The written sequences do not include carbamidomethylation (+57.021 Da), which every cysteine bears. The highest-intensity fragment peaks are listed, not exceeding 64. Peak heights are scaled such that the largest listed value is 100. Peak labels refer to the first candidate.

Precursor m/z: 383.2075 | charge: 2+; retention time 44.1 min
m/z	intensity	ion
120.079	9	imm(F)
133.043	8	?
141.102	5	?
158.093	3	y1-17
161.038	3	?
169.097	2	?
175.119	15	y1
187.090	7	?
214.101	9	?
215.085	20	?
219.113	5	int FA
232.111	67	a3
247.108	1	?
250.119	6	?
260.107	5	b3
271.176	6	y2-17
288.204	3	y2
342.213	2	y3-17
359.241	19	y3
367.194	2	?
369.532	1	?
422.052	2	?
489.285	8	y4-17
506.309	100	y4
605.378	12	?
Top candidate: AGMFAIR - 0.95
Modifications: none; Formula: C34H56N10O8S; Calculated monoisotopic mass: 764.4003 Da; Mass error: +0.2 ppm; Backbone bonds with an ion: 4 of 6; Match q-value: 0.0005; Observed mass: 764.400 Da; Order taken from the database: A1-M3

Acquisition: The study covers Homo sapiens and Mus musculus. Enzymatic digestion was performed using trypsin. Instrument | Q Exactive.